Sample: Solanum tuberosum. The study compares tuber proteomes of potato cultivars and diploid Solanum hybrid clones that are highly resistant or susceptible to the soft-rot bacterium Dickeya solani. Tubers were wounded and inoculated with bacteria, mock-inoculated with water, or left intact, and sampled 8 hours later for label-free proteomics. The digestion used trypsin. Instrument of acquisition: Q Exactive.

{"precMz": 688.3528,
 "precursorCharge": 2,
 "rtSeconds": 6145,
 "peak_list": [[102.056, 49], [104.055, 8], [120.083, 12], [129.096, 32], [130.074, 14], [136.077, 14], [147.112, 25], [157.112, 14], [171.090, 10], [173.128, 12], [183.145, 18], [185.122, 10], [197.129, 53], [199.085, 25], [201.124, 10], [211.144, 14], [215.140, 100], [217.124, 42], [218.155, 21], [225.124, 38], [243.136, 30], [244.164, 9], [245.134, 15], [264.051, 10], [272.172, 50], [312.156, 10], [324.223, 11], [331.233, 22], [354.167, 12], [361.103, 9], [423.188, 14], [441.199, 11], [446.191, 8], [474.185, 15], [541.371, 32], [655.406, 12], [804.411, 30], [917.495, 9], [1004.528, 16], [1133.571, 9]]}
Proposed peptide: ELESLC(mmts)NPIIAK
Match confidence: uncertain
Alternative assignments: ELESIC(mmts)NPIIAK (uncertain)
Leucine and isoleucine cannot be told apart here.
Observed mass: 1374.691 Da
Assigned peaks for the first candidate:
y(1)	147.112
y(3)	331.233
y(5)	541.371
y(7)	804.411
y(8)	917.495
y(9)	1004.528
y(10)	1133.571
b(2)	243.136
y(2)-NH3	201.124
b(2)-H2O	225.124
b(3)-H2O	354.167
b(4)-H2O	441.199
a(1)	102.056
a(2)	215.140
int PI	211.144
int LC(mmts)NP	474.185